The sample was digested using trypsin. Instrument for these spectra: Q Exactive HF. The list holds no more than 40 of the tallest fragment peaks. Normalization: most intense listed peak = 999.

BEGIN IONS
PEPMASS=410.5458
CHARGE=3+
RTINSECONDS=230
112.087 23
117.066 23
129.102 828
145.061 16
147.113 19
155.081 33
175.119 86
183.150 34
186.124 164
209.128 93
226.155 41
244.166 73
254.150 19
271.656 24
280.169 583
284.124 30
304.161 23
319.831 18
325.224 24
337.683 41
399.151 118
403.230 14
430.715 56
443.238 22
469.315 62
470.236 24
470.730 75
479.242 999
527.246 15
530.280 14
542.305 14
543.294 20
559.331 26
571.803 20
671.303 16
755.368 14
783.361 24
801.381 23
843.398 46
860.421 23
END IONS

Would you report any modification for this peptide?
Modifications to report: none.

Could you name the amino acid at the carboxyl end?
Arginine, i.e. R.

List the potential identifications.
SGKPGEDVRER (prob. 0.99)

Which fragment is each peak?
| m/z | ion |
|---|---|
| 112.087 | imm R-17 |
| 117.066 | a2 |
| 145.061 | b2 |
| 155.081 | PG internal |
| 175.119 | y1 |
| 186.124 | GK internal |
| 226.155 | KP internal |
| 271.656 | y4-17^2+ |
| 280.169 | y4^2+ |
| 284.124 | PGE internal |
| 304.161 | y2 |
| 319.831 | y8^3+ |
| 337.683 | y5^2+ |
| 399.151 | PGED internal |
| 430.715 | y7^2+ |
| 443.238 | y3-17 |
| 470.236 | y8-18^2+ |
| 470.730 | y8-17^2+ |
| 479.242 | y8^2+ |
| 542.305 | y4-17 |
| 543.294 | y9^2+ |
| 559.331 | y4 |
| 571.803 | y10^2+ |
| 671.303 | b7 |
| 843.398 | y7-17 |
| 860.421 | y7 |